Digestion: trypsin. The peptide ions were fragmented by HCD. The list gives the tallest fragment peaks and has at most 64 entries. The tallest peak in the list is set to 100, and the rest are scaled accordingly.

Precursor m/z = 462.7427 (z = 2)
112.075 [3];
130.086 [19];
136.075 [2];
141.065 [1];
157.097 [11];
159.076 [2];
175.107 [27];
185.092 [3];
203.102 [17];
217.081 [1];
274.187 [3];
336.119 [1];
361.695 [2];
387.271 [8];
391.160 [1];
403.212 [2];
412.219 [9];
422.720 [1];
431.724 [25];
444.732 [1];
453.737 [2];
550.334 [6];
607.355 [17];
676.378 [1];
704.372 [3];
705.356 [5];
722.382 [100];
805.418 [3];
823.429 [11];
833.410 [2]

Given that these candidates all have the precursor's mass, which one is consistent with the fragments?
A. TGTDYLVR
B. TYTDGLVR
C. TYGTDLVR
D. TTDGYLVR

Candidate D, TTDGYLVR. The b and y ion matches total 6 for A, 4 for B, 4 for C and 9 for D.

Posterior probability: 0.99
Annotated peaks: 136.075 [imm Y]; 175.107 [a2]; 185.092 [b2-H2O]; 203.102 [b2]; 217.081 [internal-TD]; 274.187 [y2]; 336.119 [internal-DGY]; 361.695 [y6^2+]; 387.271 [y3]; 403.212 [y7-H2O^2+]; 412.219 [y7^2+]; 453.737 [p-H2O^2+]; 550.334 [y4]; 607.355 [y5]; 704.372 [y6-H2O]; 705.356 [y6-NH3]; 722.382 [y6]; 805.418 [y7-H2O]; 823.429 [y7]